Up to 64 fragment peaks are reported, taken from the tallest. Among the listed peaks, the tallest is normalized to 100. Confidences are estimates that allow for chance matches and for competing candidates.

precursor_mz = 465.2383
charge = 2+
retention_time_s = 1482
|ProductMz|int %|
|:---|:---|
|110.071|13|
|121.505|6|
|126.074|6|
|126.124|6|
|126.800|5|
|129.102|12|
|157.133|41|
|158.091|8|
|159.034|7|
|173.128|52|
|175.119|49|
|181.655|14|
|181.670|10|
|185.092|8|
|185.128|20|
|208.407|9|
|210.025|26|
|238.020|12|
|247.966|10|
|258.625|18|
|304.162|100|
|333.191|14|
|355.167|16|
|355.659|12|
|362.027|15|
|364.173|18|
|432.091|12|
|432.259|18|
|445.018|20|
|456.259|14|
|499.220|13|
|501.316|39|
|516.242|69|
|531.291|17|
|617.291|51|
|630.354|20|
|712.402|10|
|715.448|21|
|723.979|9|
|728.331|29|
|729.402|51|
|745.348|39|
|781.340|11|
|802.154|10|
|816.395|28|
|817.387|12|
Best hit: LAQTPDER (confidence 99%)
PTMs: none
Monoisotopic mass: 928.4614 Da
Precursor error: +0.7 ppm
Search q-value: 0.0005
Protein match: Peptidase M20 domain-containing protein 2 (amiB1, L7N690)
Protein's organism: Mycobacterium tuberculosis
Residues the ladder does not order: P5-D6
Fragment ions:
a2 157.133
y1-NH3 158.091
y1 175.119
b2 185.128
y4++ 258.625
y2 304.162
y6-H2O++ 364.173
y4-NH3 499.220
y4 516.242
y5 617.291
y6-NH3 728.331
y6 745.348
y7 816.395

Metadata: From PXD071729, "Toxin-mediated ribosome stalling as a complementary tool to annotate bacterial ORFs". The material is from Mycobacterium tuberculosis H37Rv. The proteins were cleaved with trypsin. For these measurements the instrument was Orbitrap Eclipse.